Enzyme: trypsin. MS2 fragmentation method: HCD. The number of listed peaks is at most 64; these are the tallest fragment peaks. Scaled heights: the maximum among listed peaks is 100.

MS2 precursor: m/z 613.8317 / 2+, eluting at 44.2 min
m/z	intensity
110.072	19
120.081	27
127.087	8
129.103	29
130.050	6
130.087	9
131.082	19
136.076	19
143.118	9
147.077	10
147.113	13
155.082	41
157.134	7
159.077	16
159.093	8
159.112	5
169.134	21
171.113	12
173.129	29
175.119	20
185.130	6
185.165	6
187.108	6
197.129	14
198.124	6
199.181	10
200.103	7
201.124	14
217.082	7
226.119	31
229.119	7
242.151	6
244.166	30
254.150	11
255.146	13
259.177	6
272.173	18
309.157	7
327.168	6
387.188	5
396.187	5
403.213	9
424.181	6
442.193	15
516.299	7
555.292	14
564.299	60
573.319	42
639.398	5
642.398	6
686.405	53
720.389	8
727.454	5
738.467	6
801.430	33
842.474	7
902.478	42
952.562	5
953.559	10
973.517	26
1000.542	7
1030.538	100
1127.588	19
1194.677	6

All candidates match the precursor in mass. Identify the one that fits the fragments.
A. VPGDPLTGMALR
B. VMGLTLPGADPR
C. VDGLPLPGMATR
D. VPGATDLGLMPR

Selected: D, VPGATDLGLMPR. b and y ions with a match: 7 for A, 4 for B, 3 for C and 14 for D.

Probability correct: 0.99
Peak labels: internal PG-CO 127.087, internal LG-CO 143.118, internal PG 155.082, a2 169.134, internal LG 171.113, y1 175.119, b2 197.129, internal DL-CO 201.124, internal TD 217.082, internal PGA 226.119, internal DL 229.119, b3 254.150, y2-NH3 255.146, y2 272.173, internal PGAT 327.168, internal TDLG 387.188, y3 403.213, internal PGATD 442.193, y4 516.299, y11-H2O 2+ 555.292, y11 2+ 564.299, y5 573.319, y6 686.405, y7 801.430, y8 902.478, y9 973.517, y10 1030.538, y11 1127.588